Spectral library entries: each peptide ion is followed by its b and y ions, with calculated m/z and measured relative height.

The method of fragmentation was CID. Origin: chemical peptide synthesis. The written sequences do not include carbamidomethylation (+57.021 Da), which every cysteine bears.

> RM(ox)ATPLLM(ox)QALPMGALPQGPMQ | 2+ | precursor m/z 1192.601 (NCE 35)
375.170	2	y3
375.181	2	b3
432.191	9	y4
476.229	4	b4
560.250	1	y5
573.281	1	b5
657.302	77	y6
678.362	1	b12 2+
686.365	3	b6
770.387	13	y7
772.393	1	b14 2+
799.449	5	b7
807.912	1	b15 2+
841.424	1	y8
864.454	1	b16 2+
898.445	6	y9
912.980	1	b17 2+
946.485	6	b8
977.010	2	b18 2+
1005.520	3	b19 2+
1029.486	2	y10
1054.047	2	b20 2+
1074.543	5	b9
1119.567	17	b21 2+
1126.538	100	y11
1145.581	10	b10
1239.622	9	y12
1258.665	88	b11
1310.660	3	y13
1355.717	1	b12
1438.718	3	y14
1486.758	9	b13
1543.779	3	b14
1585.754	3	y15
1614.816	14	b15
1698.838	2	y16
1727.901	82	b16
1811.922	1	y17
1824.953	1	b17
1908.974	6	y18
1953.012	6	b18

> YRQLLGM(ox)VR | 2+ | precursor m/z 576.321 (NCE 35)
175.119	19	y1
274.187	11	y2
281.161	1	b4 2+
296.168	2	y5 2+
320.172	51	b2
366.214	1	b6 2+
416.739	4	y7 2+
421.223	7	y3
439.731	6	b7 2+
448.230	16	b3
478.244	67	y4
489.266	7	b8 2+
494.790	12	y8 2+
561.314	45	b4
591.328	28	y5
674.398	55	b5
704.412	29	y6
731.420	15	b6
832.471	100	y7
878.455	24	b7
977.524	35	b8
988.572	5	y8

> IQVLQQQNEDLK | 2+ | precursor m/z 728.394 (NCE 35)
242.150	42	b2
260.197	11	y2
341.218	58	b3
375.224	17	y3
454.302	21	b4
501.746	5	y8 2+
504.266	13	y4
558.288	2	y9 2+
582.361	22	b5
607.822	27	y10 2+
618.309	32	y5
671.852	19	y11 2+
710.420	43	b6
746.368	31	y6
838.478	17	b7
874.427	77	y7
952.521	11	b8
1002.485	85	y8
1081.564	18	b9
1115.569	100	y9
1196.591	32	b10
1214.638	100	y10
1309.675	22	b11
1342.696	1	y11

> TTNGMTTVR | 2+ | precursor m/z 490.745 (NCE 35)
175.119	11	y1
203.103	25	b2
274.187	4	y2
304.165	1	y5 2+
317.146	2	b3
332.676	1	y6 2+
374.167	4	b4
375.235	10	y3
389.697	14	y7 2+
440.221	6	y8 2+
476.283	28	y4
505.208	4	b5
606.255	2	b6
607.323	13	y5
664.345	31	y6
707.303	1	b7
778.388	100	y7
806.371	2	b8
879.435	1	y8

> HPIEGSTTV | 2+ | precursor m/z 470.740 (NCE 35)
219.134	27	y2
235.119	4	b2
239.126	1	b4 2+
311.153	1	b6 2+
320.182	8	y3
348.203	10	b3
361.677	1	b7 2+
407.214	1	y4
412.201	57	b8 2+
464.235	1	y5
477.246	3	b4
534.267	2	b5
593.278	10	y6
621.299	14	b6
706.362	2	y7
722.347	45	b7
803.415	1	y8
823.394	100	b8

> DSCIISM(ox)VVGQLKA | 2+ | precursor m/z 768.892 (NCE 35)
218.150	3	y2
331.234	14	y3
363.097	9	b3
431.247	1	y8 2+
459.293	9	y4
476.181	13	b4
516.314	84	y5
531.305	3	y10 2+
589.265	23	b5
615.382	23	y6
667.862	37	y12 2+
676.297	100	b6
711.378	27	y13 2+
714.451	27	y7
724.368	85	b13 2+
823.332	7	b7
861.486	10	y8
922.401	29	b8
948.518	47	y9
1021.469	60	b9
1061.602	33	y10
1078.491	12	b10
1174.686	5	y11
1206.549	26	b11
1319.633	49	b12
1334.717	4	y12
1421.749	1	y13
1447.728	1	b13

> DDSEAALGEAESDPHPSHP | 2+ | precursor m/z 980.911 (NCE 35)
318.093	1	b3
340.162	2	y3
437.214	21	y4
447.136	1	b4
518.173	3	b5
537.236	1	y10 2+
574.273	5	y5
589.210	15	b6
630.268	2	y12 2+
671.326	100	y6
686.810	2	y13 2+
702.294	18	b7
722.329	5	y14 2+
757.847	9	y15 2+
759.316	5	b8
786.353	9	y7
811.334	1	b16 2+
865.884	24	y17 2+
873.385	18	y8
888.358	16	b9
923.380	40	b18 2+
923.398	40	y18 2+
959.395	11	b10
1002.428	12	y9
1073.465	25	y10
1088.438	15	b11
1175.470	5	b12
1202.507	9	y11
1259.529	52	y12
1290.497	24	b13
1372.613	20	y13
1387.550	1	b14
1443.650	7	y14
1514.687	1	y15
1524.609	19	b15
1621.661	1	b16
1643.730	1	y16
1708.693	1	b17
1845.752	1	b18
1845.789	1	y18

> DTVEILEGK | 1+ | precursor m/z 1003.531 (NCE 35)
316.150	7	b3
333.177	17	y3
445.193	71	b4
446.261	85	y4
558.277	89	b5
559.345	80	y5
671.361	61	b6
688.388	48	y6
787.456	23	y7
800.404	58	b7
857.425	22	b8
888.504	100	y8

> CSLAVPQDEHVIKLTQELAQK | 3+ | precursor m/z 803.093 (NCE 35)
230.150	1	y4 2+
248.070	1	b2
275.171	1	y2
346.208	1	y3
361.154	4	b3
409.224	1	y7 2+
432.191	5	b4
459.293	1	y4
529.814	1	y9 2+
531.260	5	b5
569.253	1	b10 2+
586.356	1	y10 2+
588.335	1	y5
628.312	1	b6
635.890	1	y11 2+
675.330	1	b12 2+
704.420	1	y12 2+
716.394	1	y6
739.377	1	b13 2+
756.371	1	b7
768.941	1	y13 2+
795.919	1	b14 2+
817.441	1	y7
826.454	1	y14 2+
846.443	1	b15 2+
871.398	1	b8
910.472	1	b16 2+
930.525	2	y8
939.010	100	y16 2+
974.993	1	b17 2+
988.544	19	y17 2+
1000.440	1	b9
1024.063	17	y18 2+
1031.536	1	b18 2+
1058.620	1	y9
1067.054	1	b19 2+
1124.121	1	y20 2+
1131.083	1	b20 2+
1137.499	1	b10
1171.704	1	y10
1236.568	1	b11
1270.773	1	y11
1349.652	1	b12
1407.832	1	y12
1536.874	1	y13
1651.901	1	y14

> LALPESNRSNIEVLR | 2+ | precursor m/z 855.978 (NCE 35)
288.203	6	y2
298.213	8	b3
387.271	55	y3
395.265	2	b4
415.740	2	y7 2+
441.246	2	b8 2+
484.762	4	b9 2+
493.791	10	y8 2+
516.314	19	y4
524.308	5	b5
541.783	9	b10 2+
550.812	9	y9 2+
594.328	78	y10 2+
598.325	4	b11 2+
611.340	11	b6
629.398	21	y5
658.849	3	y11 2+
662.846	11	b12 2+
707.376	66	y12 2+
712.381	7	b13 2+
725.383	8	b7
743.441	28	y6
763.918	18	y13 2+
768.923	7	b14 2+
799.436	13	y14 2+
830.473	72	y7
881.484	27	b8
968.516	8	b9
986.574	8	y8
1082.559	19	b10
1100.617	3	y9
1187.649	6	y10
1195.643	20	b11
1316.692	2	y11
1324.686	100	b12
1413.745	8	y12
1423.754	27	b13
1536.838	73	b14

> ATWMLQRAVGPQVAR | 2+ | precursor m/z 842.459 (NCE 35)
246.156	2	y2
345.224	4	y3
359.171	9	b3
399.235	2	y8 2+
444.231	2	b7 2+
473.283	2	y4
477.286	4	y9 2+
490.212	7	b4
529.284	2	b9 2+
541.315	7	y10 2+
570.336	29	y5
597.857	8	y11 2+
603.296	8	b5
606.321	2	b11 2+
627.357	100	y6
663.377	11	y12 2+
670.351	2	b12 2+
719.885	3	b13 2+
726.426	50	y7
731.354	4	b6
755.403	2	b14 2+
756.417	14	y13 2+
797.463	96	y8
806.941	4	y14 2+
887.456	35	b7
953.564	5	y9
958.493	26	b8
1057.561	91	b9
1081.623	4	y10
1114.583	41	b10
1194.707	2	y11
1211.635	1	b11
1325.747	1	y12
1339.694	15	b12
1438.762	11	b13
1509.799	46	b14

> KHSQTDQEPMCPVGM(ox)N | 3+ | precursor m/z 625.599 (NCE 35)
241.130	1	b4 2+
266.161	1	b2
280.096	2	y2
291.653	1	b5 2+
337.118	10	y3
349.167	6	b6 2+
353.193	1	b3
413.196	3	b7 2+
436.186	1	y4
477.717	27	b8 2+
481.252	1	b4
526.244	3	b9 2+
533.239	21	y5
582.299	9	b5
591.764	11	b10 2+
671.779	39	b11 2+
693.269	10	y6
697.326	3	b6
720.306	2	b12 2+
769.840	83	b13 2+
798.351	24	b14 2+
824.310	1	y7
825.385	2	b7
871.868	100	b15 2+
873.848	5	y15 2+
921.363	14	y8
954.428	5	b8
1050.405	2	y9
1051.480	1	b9
1178.464	1	y10
1182.521	1	b10
1293.491	1	y11
1342.551	1	b11
1394.538	1	y12
1595.694	1	b14

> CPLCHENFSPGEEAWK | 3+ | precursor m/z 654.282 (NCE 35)
258.091	2	b2
267.140	1	y4 2+
333.192	1	y2
334.636	1	b5 2+
360.172	1	y6 2+
371.175	4	b3
399.157	3	b6 2+
404.229	2	y3
408.698	39	y7 2+
452.214	10	y8 2+
456.179	14	b7 2+
529.713	18	b8 2+
531.205	2	b4
533.272	7	y4
573.229	41	b9 2+
621.755	10	b10 2+
647.291	3	y11 2+
650.266	1	b11 2+
662.314	2	y5
668.264	4	b5
714.787	8	b12 2+
715.820	8	y12 2+
719.336	11	y6
779.308	7	b13 2+
795.836	6	y13 2+
797.307	3	b6
814.827	3	b14 2+
816.389	100	y7
852.378	12	y14 2+
900.904	4	y15 2+
903.421	20	y8
907.867	4	b15 2+
911.350	2	b7
1050.489	7	y9
1058.418	4	b8
1145.450	8	b9
1164.532	3	y10
1293.575	1	y11
1628.647	1	b14

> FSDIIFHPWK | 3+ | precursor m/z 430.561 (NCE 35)
147.113	2	y1
167.100	1	y2 2+
235.108	13	b2
284.156	9	y4 2+
333.192	2	y2
350.135	3	b3
357.690	4	y5 2+
414.232	12	y6 2+
430.245	1	y3
430.719	1	b7 2+
463.219	2	b4
470.774	9	y7 2+
479.245	1	b8 2+
528.287	100	y8 2+
567.304	4	y4
571.803	57	y9 2+
572.285	48	b9 2+
714.372	10	y5
723.371	1	b6
827.456	7	y6
860.430	1	b7
940.540	1	y7
957.483	1	b8
1055.567	1	y8